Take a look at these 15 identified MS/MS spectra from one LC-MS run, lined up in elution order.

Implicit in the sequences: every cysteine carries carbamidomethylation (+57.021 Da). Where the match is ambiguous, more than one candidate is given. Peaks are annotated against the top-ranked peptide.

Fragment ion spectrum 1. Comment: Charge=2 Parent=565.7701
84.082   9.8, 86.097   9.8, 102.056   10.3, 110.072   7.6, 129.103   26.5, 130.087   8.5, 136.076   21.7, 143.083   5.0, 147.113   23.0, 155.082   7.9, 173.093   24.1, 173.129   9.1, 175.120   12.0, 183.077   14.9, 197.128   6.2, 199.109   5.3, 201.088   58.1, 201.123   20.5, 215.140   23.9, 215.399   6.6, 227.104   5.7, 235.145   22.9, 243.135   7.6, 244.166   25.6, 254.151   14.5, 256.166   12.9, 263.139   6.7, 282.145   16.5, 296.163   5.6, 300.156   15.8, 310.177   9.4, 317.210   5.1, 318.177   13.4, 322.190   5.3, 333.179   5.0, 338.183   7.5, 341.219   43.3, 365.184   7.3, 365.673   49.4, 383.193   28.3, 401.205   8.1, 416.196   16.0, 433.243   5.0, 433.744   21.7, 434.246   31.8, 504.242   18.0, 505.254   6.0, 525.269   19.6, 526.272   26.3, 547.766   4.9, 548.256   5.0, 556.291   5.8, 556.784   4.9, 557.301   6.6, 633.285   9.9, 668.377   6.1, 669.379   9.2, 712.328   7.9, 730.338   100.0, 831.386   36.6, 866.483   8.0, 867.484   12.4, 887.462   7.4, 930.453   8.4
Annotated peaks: 84.082 = imm(K-NH3); 102.056 = a1; 129.103 = y1-H2O; 130.087 = y1-NH3; 147.113 = y1; 173.093 = a2; 173.129 = internal VT-CO; 183.077 = b2-H2O; 199.109 = internal TP; 201.088 = b2; 201.123 = internal VT; 227.104 = internal PE; 282.145 = b3-H2O; 300.156 = b3; 318.177 = y4; 365.673 = y8^2+; 383.193 = b4-H2O; 401.205 = b4; 416.196 = y9^2+; 504.242 = y6; 633.285 = y7; 712.328 = y8-H2O; 730.338 = y8; 831.386 = y9; 930.453 = y10
Best match: EAVTPEGEGGGK
Confidence: 0.99
Elemental formula: C46H75N13O20; Mass error: +0.5 ppm; Matched intensity: 54%; Protein's organism: Ectocarpus siliculosus

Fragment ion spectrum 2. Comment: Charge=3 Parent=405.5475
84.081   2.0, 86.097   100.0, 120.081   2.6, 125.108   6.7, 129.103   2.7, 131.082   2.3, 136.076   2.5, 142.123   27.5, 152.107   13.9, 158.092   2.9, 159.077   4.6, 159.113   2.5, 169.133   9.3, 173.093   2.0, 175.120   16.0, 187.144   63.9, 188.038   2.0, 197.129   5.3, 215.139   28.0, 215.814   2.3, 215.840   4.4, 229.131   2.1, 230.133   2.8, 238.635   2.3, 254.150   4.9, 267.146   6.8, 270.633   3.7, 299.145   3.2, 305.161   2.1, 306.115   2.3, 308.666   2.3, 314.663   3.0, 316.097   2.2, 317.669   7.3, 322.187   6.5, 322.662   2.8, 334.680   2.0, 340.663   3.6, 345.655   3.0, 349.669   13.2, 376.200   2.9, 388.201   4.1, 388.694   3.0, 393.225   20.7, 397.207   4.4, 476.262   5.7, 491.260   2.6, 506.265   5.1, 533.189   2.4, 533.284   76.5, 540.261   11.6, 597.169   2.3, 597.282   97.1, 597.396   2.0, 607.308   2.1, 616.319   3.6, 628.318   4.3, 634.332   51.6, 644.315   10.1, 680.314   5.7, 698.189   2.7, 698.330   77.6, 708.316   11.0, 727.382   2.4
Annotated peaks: 120.081 = imm(F); 158.092 = y1-NH3; 159.113 = a2; 175.120 = y1; 314.663 = y6^2+; 491.260 = y5; 628.318 = y6; 727.382 = y7
Best match: VSGPFVHAASSR
Confidence: 0.90
Elemental formula: C53H83N17O16; Mass error: +0.2 ppm; Matched intensity: 5%; Protein's organism: Ectocarpus siliculosus

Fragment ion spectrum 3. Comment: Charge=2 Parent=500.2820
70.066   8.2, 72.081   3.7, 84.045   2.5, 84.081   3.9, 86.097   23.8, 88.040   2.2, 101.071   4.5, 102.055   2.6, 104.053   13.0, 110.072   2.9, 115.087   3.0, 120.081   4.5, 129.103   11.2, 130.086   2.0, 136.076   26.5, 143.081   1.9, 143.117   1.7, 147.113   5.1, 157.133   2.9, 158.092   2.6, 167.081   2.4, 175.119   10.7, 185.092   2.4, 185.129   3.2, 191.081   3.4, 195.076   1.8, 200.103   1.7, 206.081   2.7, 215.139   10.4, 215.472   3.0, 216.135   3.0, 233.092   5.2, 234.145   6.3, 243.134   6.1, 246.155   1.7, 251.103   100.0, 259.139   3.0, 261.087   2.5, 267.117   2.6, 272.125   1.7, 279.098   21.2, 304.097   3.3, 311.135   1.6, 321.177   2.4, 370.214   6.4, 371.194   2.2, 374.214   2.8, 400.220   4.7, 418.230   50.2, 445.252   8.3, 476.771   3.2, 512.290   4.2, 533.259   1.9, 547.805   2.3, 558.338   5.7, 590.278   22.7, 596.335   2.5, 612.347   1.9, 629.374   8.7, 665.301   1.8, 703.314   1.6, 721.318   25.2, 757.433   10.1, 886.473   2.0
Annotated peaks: 84.045 = imm(E-H2O); 86.097 = imm(L/I); 101.071 = imm(Q); 102.055 = imm(E); 158.092 = y1-NH3; 175.119 = y1; 215.139 = a2; 243.134 = b2; 246.155 = y2; 371.194 = b3; 374.214 = y3; 445.252 = y4; 558.338 = y5; 612.347 = y6-NH3; 629.374 = y6; 757.433 = y7; 886.473 = y8
Best match: IEQALAQAR
Confidence: 0.99
Elemental formula: C42H74N14O14; Mass error: -1.4 ppm; Matched intensity: 21%; Protein's organism: Ectocarpus siliculosus
Probably mixed in: DYMGDPSSK, 2+, precursor 500.21. Ions: 147.113 = y1; 234.145 = y2; 279.098 = b2; 321.177 = y3; 418.230 = y4; 533.259 = y5; 590.278 = y6; 721.318 = y7

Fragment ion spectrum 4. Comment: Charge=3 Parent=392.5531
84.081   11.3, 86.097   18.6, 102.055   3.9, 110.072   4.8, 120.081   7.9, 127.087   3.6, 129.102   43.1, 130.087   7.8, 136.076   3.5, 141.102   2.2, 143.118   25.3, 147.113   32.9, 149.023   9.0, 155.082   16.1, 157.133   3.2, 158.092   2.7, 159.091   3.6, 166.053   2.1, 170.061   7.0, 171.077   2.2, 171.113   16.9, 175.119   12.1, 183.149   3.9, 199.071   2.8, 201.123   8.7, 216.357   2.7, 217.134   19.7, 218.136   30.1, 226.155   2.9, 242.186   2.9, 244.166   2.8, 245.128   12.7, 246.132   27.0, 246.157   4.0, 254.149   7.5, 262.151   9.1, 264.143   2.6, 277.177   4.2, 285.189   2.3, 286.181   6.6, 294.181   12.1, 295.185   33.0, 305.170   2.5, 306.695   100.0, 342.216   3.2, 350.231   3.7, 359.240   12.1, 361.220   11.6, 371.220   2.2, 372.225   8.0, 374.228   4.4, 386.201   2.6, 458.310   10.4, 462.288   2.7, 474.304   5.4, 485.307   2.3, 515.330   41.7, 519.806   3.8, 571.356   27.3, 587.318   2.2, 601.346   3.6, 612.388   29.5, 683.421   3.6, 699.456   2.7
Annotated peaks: 84.081 = imm(K-NH3); 86.097 = imm(L/I); 102.055 = imm(E); 158.092 = y1-NH3; 171.077 = b2-CH4SO; 175.119 = y1; 245.128 = y2-NH3; 262.151 = y2; 277.177 = y5-H2O^2+; 286.181 = y5^2+; 350.231 = y6^2+; 361.220 = y3; 371.220 = precursor-CH4SO^3+; 462.288 = y8-H2O^2+; 474.304 = y4; 571.356 = y5; 699.456 = y6
Best match: M(ox)SEIKPLVSR
Confidence: 0.99
Elemental formula: C50H90N14O16S; Mass error: -0.4 ppm; Matched intensity: 19%; Protein's organism: Ectocarpus siliculosus

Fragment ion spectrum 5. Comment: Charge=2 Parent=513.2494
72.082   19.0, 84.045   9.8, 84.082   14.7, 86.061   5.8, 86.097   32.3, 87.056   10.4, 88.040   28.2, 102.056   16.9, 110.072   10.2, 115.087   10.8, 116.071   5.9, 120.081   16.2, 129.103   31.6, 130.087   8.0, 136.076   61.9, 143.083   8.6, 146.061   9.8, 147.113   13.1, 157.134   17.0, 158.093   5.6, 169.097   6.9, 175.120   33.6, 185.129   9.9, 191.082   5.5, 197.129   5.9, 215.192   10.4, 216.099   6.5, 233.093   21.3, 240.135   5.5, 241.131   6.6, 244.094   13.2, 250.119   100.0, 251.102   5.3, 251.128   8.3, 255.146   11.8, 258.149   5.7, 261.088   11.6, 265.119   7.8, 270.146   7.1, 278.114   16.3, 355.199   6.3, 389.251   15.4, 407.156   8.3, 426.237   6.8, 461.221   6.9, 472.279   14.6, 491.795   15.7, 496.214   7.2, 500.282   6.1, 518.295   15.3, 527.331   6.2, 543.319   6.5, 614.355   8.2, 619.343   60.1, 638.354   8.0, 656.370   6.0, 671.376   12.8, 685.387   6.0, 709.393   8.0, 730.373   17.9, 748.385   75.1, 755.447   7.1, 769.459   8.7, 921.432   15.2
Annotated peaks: 84.045 = imm(E-H2O); 86.097 = imm(L/I); 87.056 = a1; 102.056 = imm(E); 136.076 = imm(Y); 158.093 = y1-NH3; 175.120 = y1; 250.119 = a2; 261.088 = b2-NH3; 278.114 = b2; 389.251 = y3; 407.156 = b3; 500.282 = y4-H2O; 518.295 = y4; 619.343 = y5; 730.373 = y6-H2O; 748.385 = y6
Best match: NYETETLR
Confidence: 0.99
Elemental formula: C43H68N12O17; Mass error: +1.7 ppm; Matched intensity: 50%; Protein's organism: Ectocarpus siliculosus

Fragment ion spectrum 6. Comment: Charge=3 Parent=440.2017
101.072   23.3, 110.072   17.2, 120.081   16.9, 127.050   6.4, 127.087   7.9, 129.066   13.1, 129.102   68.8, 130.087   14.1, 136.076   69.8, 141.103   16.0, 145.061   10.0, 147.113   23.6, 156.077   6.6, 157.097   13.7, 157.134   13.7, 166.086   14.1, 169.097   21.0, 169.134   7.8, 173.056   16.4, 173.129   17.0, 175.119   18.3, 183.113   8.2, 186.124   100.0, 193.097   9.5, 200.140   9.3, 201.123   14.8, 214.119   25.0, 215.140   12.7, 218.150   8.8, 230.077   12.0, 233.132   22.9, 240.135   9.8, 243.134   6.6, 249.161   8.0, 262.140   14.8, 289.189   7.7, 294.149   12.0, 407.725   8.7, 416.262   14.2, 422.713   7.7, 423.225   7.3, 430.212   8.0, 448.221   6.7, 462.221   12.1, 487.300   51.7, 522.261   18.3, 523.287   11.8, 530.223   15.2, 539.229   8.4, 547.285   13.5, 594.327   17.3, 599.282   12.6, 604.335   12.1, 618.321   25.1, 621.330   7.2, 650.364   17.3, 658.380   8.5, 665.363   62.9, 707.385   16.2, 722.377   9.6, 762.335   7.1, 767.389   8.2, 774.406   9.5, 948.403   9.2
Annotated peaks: 101.072 = a2; 110.072 = imm(H); 129.066 = b2; 129.102 = y1-H2O; 130.087 = y1-NH3; 136.076 = imm(Y); 147.113 = y1; 262.140 = y2; 462.221 = y4; 530.223 = y9-H2O^2+; 539.229 = y9^2+; 599.282 = y5; 762.335 = y6; 948.403 = y8
Best match: GAIEDAYHAEDK
Confidence: 0.99
Elemental formula: C56H83N15O22; Mass error: -0.3 ppm; Matched intensity: 28%; Protein's organism: Ectocarpus siliculosus
Probably mixed in: DGGYAQIR, 2+, precursor 440.22. Ions: 173.056 = b2; 175.119 = y1; 230.077 = b3; 416.262 = y3; 487.300 = y4; 650.364 = y5; 707.385 = y6

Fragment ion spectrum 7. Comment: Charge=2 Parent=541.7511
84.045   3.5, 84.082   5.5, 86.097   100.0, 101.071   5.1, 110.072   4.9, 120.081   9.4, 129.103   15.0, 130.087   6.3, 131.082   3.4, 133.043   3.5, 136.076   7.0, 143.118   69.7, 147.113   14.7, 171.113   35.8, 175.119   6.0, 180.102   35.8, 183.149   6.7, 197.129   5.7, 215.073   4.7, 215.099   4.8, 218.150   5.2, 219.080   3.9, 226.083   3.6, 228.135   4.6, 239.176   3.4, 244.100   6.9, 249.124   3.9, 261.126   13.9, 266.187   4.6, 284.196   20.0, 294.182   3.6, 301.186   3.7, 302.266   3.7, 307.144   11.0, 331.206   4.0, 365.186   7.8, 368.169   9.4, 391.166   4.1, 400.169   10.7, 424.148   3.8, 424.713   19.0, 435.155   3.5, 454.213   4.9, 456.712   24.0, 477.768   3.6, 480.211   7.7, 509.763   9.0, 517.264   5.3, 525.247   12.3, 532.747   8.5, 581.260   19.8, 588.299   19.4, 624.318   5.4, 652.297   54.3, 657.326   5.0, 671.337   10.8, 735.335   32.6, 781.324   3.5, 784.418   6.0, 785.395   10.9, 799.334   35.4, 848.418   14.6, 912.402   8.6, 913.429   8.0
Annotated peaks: 84.045 = imm(Q-NH3); 84.082 = imm(K-NH3); 101.071 = a1; 120.081 = imm(F); 129.103 = y1-H2O; 130.087 = y1-NH3; 133.043 = imm(C(cam)); 147.113 = y1; 226.083 = b2-NH3; 307.144 = y2; 454.213 = y3; 525.247 = y4; 532.747 = precursor-H2O^2+; 624.318 = y5
Best match: QNDTVAFCK
Confidence: 0.90
Elemental formula: C45H71N13O16S; Mass error: +1.3 ppm; Matched intensity: 13%; Protein's organism: Ectocarpus siliculosus
Probably mixed in: GIIM(ox)ATDM(ox)AK, 2+, precursor 541.76. Ions: 171.113 = b2; 218.150 = y2; 284.196 = b3; 365.186 = y3; 480.211 = y4; 581.260 = y5; 652.297 = y6; 799.334 = y7

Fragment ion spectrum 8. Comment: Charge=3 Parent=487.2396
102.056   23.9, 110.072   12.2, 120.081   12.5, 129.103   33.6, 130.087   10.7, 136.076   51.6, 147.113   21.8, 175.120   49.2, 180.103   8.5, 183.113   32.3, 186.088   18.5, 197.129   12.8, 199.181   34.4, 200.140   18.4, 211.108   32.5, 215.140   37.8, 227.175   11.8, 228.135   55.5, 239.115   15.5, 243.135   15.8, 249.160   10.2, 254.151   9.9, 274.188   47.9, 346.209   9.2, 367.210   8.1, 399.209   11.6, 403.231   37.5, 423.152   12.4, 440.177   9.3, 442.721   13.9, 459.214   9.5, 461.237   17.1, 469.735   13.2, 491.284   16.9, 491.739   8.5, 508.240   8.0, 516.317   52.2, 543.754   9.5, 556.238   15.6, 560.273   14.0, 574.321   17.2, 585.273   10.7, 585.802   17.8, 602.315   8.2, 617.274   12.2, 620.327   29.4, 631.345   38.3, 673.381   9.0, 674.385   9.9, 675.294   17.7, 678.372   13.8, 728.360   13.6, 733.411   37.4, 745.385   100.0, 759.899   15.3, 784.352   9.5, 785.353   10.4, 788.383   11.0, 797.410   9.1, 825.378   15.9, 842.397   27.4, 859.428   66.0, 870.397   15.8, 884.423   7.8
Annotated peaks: 110.072 = imm(H); 175.120 = y1; 199.181 = a2; 227.175 = b2; 367.210 = y6-CH4SO^2+; 399.209 = y6^2+; 442.721 = y7^2+; 459.214 = y3; 461.237 = b4; 543.754 = y9^2+; 585.273 = y10-CH4SO^2+; 617.274 = y10^2+; 733.411 = y6-CH4SO; 797.410 = y6
Best match: LLM(ox)SDSPLQHM(ox)R
Confidence: 0.90
Elemental formula: C60H102N18O20S2; Mass error: +0.7 ppm; Matched intensity: 18%; Protein's organism: Ectocarpus siliculosus
Probably mixed in: LNNDLEVR, 2+, precursor 486.76. Ions: 228.135 = b2; 274.188 = y2; 403.231 = y3; 516.317 = y4; 631.345 = y5; 745.385 = y6; 859.428 = y7

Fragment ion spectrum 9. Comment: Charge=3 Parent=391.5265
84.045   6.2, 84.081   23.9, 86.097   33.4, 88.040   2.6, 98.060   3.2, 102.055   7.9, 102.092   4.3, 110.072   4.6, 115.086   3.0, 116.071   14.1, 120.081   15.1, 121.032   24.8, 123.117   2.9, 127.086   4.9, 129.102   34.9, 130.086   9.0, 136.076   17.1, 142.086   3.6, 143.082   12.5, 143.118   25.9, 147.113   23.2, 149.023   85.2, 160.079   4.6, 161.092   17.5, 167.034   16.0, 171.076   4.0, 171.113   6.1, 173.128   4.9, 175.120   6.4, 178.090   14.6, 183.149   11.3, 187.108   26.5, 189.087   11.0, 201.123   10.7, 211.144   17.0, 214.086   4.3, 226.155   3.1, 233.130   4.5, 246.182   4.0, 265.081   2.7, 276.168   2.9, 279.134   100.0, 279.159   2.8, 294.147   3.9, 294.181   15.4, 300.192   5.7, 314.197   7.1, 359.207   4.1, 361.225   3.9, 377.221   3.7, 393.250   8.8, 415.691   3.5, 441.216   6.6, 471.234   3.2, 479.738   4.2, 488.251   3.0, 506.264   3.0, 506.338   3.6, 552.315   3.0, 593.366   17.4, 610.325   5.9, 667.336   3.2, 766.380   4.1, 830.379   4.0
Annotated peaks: 84.045 = imm(E-H2O); 84.081 = imm(K-NH3); 88.040 = a1; 102.055 = imm(E); 120.081 = imm(F); 129.102 = y1-H2O; 130.086 = y1-NH3; 136.076 = imm(Y); 147.113 = y1; 187.108 = a2; 294.147 = y2; 377.221 = y3-CH4SO; 415.691 = y6^2+; 441.216 = y3; 479.738 = y7^2+; 506.264 = y4-CH4SO; 766.380 = y6-CH4SO; 830.379 = y6
Best match: DVKPYEFM(ox)K
Confidence: 0.99
Elemental formula: C54H81N11O16S; Mass error: -0.6 ppm; Matched intensity: 26%; Protein's organism: Ectocarpus siliculosus

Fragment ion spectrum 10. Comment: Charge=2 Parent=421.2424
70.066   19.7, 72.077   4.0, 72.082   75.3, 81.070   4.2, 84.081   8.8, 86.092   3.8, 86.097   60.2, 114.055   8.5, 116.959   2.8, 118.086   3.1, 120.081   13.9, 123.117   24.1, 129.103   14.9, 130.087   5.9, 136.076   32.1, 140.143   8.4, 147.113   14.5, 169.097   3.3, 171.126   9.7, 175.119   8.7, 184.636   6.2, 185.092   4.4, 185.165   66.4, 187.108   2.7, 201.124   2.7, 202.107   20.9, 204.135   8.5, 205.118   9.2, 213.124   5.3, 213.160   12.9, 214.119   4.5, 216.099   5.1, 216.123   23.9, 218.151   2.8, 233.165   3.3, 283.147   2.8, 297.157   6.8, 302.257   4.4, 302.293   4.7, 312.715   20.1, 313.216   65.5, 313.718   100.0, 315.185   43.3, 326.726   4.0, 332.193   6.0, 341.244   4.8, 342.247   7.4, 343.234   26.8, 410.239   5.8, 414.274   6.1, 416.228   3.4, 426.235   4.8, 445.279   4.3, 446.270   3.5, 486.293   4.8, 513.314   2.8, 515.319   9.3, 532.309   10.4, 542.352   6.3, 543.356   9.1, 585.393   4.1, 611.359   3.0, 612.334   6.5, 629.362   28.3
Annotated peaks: 70.066 = imm(P); 72.082 = imm(V); 84.081 = imm(K-NH3); 114.055 = b1; 129.103 = y1-H2O; 130.087 = y1-NH3; 147.113 = y1; 213.124 = b2; 315.185 = y6^2+; 343.234 = y3; 414.274 = y4; 515.319 = y5; 612.334 = y6-NH3; 629.362 = y6
Best match: (ac)-AVNTAPVK
Confidence: 0.99
Elemental formula: C37H64N10O12; Mass error: -0.3 ppm; Matched intensity: 30%; Protein's organism: Ectocarpus siliculosus

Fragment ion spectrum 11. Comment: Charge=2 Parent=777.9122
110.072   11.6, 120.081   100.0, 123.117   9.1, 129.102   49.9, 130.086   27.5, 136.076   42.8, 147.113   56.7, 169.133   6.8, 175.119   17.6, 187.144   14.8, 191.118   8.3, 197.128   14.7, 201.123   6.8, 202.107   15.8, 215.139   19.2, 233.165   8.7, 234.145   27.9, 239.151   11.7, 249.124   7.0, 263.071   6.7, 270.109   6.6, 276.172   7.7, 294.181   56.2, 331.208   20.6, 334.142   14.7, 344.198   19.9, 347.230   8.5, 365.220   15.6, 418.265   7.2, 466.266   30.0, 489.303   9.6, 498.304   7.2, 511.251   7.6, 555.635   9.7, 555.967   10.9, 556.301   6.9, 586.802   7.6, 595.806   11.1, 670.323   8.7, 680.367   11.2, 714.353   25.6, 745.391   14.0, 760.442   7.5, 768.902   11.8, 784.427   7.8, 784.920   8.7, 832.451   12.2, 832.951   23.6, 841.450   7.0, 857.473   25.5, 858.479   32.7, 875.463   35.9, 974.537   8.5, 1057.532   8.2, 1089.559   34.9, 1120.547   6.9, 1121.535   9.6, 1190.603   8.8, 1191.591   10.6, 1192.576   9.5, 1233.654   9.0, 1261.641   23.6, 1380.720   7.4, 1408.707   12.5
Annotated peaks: 120.081 = imm(F); 129.102 = y1-H2O; 130.086 = y1-NH3; 136.076 = imm(Y); 147.113 = y1; 239.151 = b2-NH3; 276.172 = y2-H2O; 294.181 = y2; 365.220 = y3; 466.266 = y4; 498.304 = b4; 586.802 = b10-H2O^2+; 595.806 = b10^2+; 680.367 = y6; 760.442 = b6; 768.902 = precursor-H2O^2+; 875.463 = b7; 974.537 = b8; 1057.532 = y9; 1089.559 = b9; 1190.603 = b10; 1233.654 = a11; 1261.641 = b11; 1380.720 = a12; 1408.707 = b12
Best match: VRLEVYDVDTAFK
Confidence: 0.99
Elemental formula: C71H111N17O22; Mass error: +0.6 ppm; Matched intensity: 55%; Protein's organism: Ectocarpus siliculosus

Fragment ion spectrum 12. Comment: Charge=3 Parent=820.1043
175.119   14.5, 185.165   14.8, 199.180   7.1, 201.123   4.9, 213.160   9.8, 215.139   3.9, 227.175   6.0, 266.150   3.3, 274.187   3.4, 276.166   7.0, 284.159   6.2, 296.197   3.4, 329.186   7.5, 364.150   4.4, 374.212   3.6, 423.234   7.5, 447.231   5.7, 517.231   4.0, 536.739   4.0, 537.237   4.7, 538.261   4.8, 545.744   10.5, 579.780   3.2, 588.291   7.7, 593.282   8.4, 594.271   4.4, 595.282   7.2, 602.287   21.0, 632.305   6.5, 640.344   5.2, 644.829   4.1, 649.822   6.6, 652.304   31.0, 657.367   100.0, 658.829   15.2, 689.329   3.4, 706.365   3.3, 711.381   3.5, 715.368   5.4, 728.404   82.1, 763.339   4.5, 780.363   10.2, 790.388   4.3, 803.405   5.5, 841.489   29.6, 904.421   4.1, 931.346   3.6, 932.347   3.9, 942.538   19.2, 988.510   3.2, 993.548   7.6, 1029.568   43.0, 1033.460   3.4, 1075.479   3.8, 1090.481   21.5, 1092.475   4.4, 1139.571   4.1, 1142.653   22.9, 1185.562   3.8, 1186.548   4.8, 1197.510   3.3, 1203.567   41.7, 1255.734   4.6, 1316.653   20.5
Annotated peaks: 175.119 = y1; 199.180 = internal LI-CO; 201.123 = internal IS; 215.139 = internal TL; 227.175 = internal LI; 329.186 = y6^2+; 447.231 = y4; 517.231 = b10^2+; 536.739 = b11-H2O^2+; 537.237 = b11-NH3^2+; 545.744 = b11^2+; 593.282 = b12-H2O^2+; 602.287 = b12^2+; 632.305 = b6; 640.344 = y6-NH3; 649.822 = b13-H2O^2+; 657.367 = y6; 658.829 = b13^2+; 689.329 = b7; 706.365 = b14-H2O^2+; 711.381 = y7-NH3; 715.368 = b14^2+; 728.404 = y7; 841.489 = y8; 904.421 = b9; 942.538 = y9; 1029.568 = y10; 1033.460 = b10; 1090.481 = b11; 1139.571 = b12-CH4SO; 1142.653 = y11; 1185.562 = b12-H2O; 1186.548 = b12-NH3; 1203.567 = b12; 1255.734 = y12; 1316.653 = b13
Best match: KAM(ox)DGLGTNEGLIISTLAPLSNAR
Confidence: 0.99
Elemental formula: C104H180N30O36S; Mass error: +0.5 ppm; Matched intensity: 76%; Protein's organism: Ectocarpus siliculosus

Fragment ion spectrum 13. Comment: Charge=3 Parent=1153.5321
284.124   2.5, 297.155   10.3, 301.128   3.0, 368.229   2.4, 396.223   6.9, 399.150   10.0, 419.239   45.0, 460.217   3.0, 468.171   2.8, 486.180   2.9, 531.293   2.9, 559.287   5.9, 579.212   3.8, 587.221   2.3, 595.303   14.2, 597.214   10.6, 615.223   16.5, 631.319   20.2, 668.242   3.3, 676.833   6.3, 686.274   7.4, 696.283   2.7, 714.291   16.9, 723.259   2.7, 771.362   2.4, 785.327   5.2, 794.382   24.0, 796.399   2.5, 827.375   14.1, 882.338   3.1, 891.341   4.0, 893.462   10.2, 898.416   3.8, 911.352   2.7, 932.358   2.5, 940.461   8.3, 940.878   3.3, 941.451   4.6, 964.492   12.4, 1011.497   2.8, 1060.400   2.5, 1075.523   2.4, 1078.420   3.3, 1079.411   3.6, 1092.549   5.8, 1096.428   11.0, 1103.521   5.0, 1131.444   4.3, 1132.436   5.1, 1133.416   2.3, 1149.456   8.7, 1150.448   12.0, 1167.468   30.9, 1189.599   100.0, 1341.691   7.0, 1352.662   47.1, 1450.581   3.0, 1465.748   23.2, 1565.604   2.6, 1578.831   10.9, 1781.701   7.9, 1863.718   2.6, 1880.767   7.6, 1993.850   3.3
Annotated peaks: 284.124 = internal PGE; 297.155 = internal QAP; 301.128 = b2; 396.223 = internal PQAV; 399.150 = internal PGED; 419.239 = y3; 460.217 = internal YPQA; 486.180 = internal PGEDS; 559.287 = internal PQAVY; 579.212 = b4; 595.303 = y10^2+; 615.223 = internal PGEDSE; 631.319 = y5; 676.833 = y11^2+; 794.382 = y6; 893.462 = y7; 911.352 = b8; 964.492 = y8; 1075.523 = y9-NH3; 1078.420 = b10-H2O; 1079.411 = b10-NH3; 1092.549 = y9; 1096.428 = b10; 1149.456 = b11-H2O; 1150.448 = b11-NH3; 1167.468 = b11; 1189.599 = y10; 1352.662 = y11; 1450.581 = b14; 1465.748 = y12; 1565.604 = b15; 1578.831 = y13; 1781.701 = b17; 1863.718 = b18-NH3; 1880.767 = b18; 1993.850 = b19
Best match: WNYDGSSTGQAPGEDSEVIIYPQAVYPDPFR
Confidence: 0.99
Elemental formula: C156H220N38O52; Mass error: +0.2 ppm; Matched intensity: 78%; Protein's organism: Ectocarpus siliculosus

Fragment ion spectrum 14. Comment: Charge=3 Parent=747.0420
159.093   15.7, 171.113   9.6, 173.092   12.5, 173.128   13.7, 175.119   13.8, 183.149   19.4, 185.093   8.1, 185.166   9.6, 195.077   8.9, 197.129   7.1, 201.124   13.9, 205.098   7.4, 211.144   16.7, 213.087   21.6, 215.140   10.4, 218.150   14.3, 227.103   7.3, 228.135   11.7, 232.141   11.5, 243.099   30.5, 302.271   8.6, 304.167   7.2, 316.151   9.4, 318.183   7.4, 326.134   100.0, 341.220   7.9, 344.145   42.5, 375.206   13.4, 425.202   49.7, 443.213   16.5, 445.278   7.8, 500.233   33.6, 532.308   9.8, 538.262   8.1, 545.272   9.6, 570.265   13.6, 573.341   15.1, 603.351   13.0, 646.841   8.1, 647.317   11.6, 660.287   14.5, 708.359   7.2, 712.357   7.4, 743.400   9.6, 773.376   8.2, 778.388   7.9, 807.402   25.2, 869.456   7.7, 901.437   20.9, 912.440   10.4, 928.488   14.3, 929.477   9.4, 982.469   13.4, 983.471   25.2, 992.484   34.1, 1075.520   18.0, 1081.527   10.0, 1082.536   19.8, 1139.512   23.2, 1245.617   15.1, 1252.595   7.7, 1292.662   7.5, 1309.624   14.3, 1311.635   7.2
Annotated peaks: 171.113 = internal IG; 201.124 = y2-NH3; 205.098 = internal GF; 218.150 = y2; 228.135 = internal NL; 243.099 = b2; 304.167 = internal VGF; 316.151 = a3; 318.183 = internal GFI; 326.134 = b3-H2O; 341.220 = internal IGLG; 344.145 = b3; 375.206 = internal GFIG; 425.202 = b4-H2O; 443.213 = b4; 445.278 = y4; 500.233 = b5; 532.308 = y5; 538.262 = y11-CH4SO^2+; 570.265 = y11^2+; 603.351 = y6; 743.400 = y8-CH4SO; 807.402 = y8; 928.488 = y10-CH4SO; 992.484 = y10; 1075.520 = y11-CH4SO; 1139.512 = y11; 1252.595 = y12; 1309.624 = y13
Best match: (ac)-AETVGFIGLGIM(ox)GQGM(ox)ASNLAK
Confidence: 0.99
Elemental formula: C96H159N25O32S2; Mass error: +0.8 ppm; Matched intensity: 58%; Protein's organism: Ectocarpus siliculosus

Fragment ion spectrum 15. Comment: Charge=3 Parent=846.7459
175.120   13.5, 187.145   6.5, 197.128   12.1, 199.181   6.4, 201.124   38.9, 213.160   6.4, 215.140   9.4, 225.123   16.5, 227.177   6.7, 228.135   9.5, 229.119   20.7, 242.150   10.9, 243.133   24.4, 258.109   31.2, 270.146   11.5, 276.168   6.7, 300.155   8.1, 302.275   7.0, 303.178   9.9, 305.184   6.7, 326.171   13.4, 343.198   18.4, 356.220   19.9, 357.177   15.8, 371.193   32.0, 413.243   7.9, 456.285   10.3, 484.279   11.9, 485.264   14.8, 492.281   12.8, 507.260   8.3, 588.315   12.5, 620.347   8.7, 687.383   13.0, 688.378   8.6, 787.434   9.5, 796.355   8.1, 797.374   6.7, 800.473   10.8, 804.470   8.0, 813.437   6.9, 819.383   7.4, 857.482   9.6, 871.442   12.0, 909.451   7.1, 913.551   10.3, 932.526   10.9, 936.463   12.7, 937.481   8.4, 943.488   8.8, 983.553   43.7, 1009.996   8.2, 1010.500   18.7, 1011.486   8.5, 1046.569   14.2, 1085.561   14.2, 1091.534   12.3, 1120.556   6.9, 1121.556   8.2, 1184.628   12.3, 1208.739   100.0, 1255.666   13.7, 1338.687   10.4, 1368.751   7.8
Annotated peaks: 175.120 = y1; 201.124 = a2; 229.119 = b2; 258.109 = internal DAA; 276.168 = y2; 357.177 = b3; 371.193 = internal DAAL; 813.437 = y14^2+; 936.463 = y16^2+; 1009.996 = y17^2+; 1010.500 = y17^2+ iso1; 1085.561 = y8; 1091.534 = y18^2+; 1184.628 = y9; 1255.666 = y10; 1368.751 = y11
Best match: DLQYFMDDAALAVFKEYIETR
Confidence: 0.99
Elemental formula: C116H172N26O36S; Mass error: +0.4 ppm; Matched intensity: 30%; Protein's organism: Ectocarpus siliculosus

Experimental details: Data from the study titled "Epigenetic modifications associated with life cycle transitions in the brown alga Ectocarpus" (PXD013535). Organism: Ectocarpus siliculosus. Conditions of this sample: strain: Ec32; material: histones from isolated nuclei; extract: acid-extracted histones, SDS-PAGE gel band, protease digest. Peptides were generated by digestion with trypsin. Instrument: Q Exactive HF-X; fragmentation: HCD.